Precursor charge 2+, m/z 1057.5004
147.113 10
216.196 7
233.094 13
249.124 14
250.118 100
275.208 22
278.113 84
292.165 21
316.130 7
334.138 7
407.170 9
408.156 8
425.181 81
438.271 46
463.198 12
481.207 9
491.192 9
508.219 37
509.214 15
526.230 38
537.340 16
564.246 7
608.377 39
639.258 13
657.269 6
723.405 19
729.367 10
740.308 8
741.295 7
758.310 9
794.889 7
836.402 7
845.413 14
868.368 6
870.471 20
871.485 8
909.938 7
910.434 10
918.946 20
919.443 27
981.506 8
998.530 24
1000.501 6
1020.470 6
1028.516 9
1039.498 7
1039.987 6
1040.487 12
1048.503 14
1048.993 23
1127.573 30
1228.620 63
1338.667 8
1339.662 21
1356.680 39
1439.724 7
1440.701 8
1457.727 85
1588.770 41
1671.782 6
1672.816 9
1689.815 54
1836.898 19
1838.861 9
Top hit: NYFTMTQTEQFDAVYKK
Assignment confidence: 0.99
Chemical formula: C96H140N22O30S
Calculated mass: 2112.9826 Da
Precursor error: +1.7 ppm
Intensity explained: 89%
Cleavages seen: 15 of 16
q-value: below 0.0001
Species: Mus musculus
Annotated peaks: a2 250.12 | y12 1457.73 | b2 278.11 | b3 425.18 | y10 1228.62 | y14 1689.82 | y3 438.27 | y13 1588.77 | y11 1356.68 | y5 608.38 | b4 526.23 | b4-H2O 508.22 | y9 1127.57 | y15^2+i 919.44 | y8 998.53 | p-NH3^2 1048.99 | y2 275.21 | y11-NH3 1339.66 | int. YK 292.17 | y15^2 918.95 | y7 870.47 | y15 1836.90 | y6 723.41 | y4 537.34 | int. FT 249.12 | y14^2 845.41 | p-H2O^2 1048.50 | int. TM 233.09 | b5-H2O 639.26 | y15-NH3^2 910.43 | y1 147.11 | y12^2 729.37 | b6 758.31 | b3-H2O 407.17 | y12-NH3 1440.70 | b3-NH3 408.16 | y8-NH3 981.51 | b6-H2O 740.31 | y11-H2O 1338.67 | y13^2 794.89 | y12-H2O 1439.72 | b6-NH3 741.30 | y14-H2O^2 836.40 | y15-H2O^2 909.94 | int. FDA 334.14 | b5 657.27 | b7-H2O 868.37

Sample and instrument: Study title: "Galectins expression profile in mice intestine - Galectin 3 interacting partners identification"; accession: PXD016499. Sample from Mus musculus. Sample details: strain: C57BL/6; material: jejunum enterocytes. Proteolysis was carried out with trypsin. Peptides were fragmented with HCD.